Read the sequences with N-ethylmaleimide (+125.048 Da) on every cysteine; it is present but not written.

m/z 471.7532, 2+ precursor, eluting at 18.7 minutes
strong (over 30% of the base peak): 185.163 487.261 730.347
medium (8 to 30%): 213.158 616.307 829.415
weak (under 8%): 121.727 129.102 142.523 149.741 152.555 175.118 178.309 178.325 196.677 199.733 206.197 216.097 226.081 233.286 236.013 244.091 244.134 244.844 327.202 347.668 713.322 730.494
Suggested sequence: LVNEPNTR - confident
Theoretical neutral mass: 941.4930 Da; Mass error: -1.3 ppm; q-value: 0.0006; Measured neutral mass: 941.492 Da
Fragment annotation:
y1: 175.118
y4: 487.261
y4 2+: 244.134
y5: 616.307
y6: 730.347
y7: 829.415
b2: 213.158
b3: 327.202
y6-NH3: 713.322
a2: 185.163
int. NT: 216.097
int. NE-H2O: 226.081
int. NE: 244.091

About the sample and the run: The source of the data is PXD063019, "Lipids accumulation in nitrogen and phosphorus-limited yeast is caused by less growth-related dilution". Species listed for the study: Yarrowia lipolytica and Rhodotorula toruloides. Experimental condition: strain: IFO0880; material: cells; method: label-free data-dependent acquisition, Orbitrap Fusion Lumos. Peptides were produced with trypsin as the protease. Fragmentation by HCD.